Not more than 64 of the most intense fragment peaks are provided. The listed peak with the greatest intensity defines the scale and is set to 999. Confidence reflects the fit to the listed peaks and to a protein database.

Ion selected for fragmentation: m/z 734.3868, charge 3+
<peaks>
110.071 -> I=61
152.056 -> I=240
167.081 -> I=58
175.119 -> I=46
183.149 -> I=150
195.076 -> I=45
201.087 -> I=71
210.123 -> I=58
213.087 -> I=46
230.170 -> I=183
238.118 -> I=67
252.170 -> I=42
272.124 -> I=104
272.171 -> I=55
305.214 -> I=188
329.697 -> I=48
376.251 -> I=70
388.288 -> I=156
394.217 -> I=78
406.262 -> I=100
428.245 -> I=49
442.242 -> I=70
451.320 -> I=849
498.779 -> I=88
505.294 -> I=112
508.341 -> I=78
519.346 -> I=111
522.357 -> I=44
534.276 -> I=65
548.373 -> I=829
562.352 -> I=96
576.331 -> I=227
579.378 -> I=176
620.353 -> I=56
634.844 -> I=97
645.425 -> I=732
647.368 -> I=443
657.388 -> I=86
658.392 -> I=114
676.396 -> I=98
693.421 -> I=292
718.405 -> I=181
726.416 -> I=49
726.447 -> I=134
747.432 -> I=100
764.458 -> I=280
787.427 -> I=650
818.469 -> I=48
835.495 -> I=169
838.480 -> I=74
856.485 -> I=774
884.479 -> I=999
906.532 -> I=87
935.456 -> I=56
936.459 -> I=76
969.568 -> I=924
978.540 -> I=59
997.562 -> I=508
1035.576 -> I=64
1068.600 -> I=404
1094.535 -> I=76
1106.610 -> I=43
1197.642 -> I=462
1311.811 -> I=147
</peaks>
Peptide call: (tmtpro)-AEAAAS(ph)PIAEAAANQK(tmtpro) (99%)
Mass error: -0.0 ppm; Explained intensity: 52%; Cleavages seen: 13 of 15; Protein match: Coiled-coil domain-containing protein 8 homolog (Ccdc8, D3YZV8); Protein positions: 408-423; Taxon: Mus musculus; Order not fixed by the main ion series: S6-I8
Peaks accounted for:
b7-H3PO4	884.48
y1	451.32
b6-H3PO4	787.43
b8-H3PO4	997.56
b10-H3PO4	1197.64
b4	647.37
b9-H3PO4	1068.60
y3	693.42
y4	764.46
b3	576.33
cleaved tag	305.21
b5	718.41
y2	579.38
y5	835.50
b2	505.29
internal EAA	272.12
y4-NH3	747.43
y3-NH3	676.40
y2-NH3	562.35
y6	906.53
internal EA	201.09
b1	376.25
y7	1035.58
y5-NH3	818.47
y8	1106.61

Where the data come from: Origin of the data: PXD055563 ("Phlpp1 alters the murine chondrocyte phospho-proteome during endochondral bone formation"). Sample from Mus musculus. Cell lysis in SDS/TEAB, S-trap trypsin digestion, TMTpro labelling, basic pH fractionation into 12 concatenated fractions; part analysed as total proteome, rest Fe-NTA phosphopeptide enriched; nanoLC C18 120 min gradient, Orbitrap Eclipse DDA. Sample details: material: chondrocytes; extract: phosphopeptide enriched (Fe-NTA); fraction: 02. Peptides were generated by digestion with trypsin.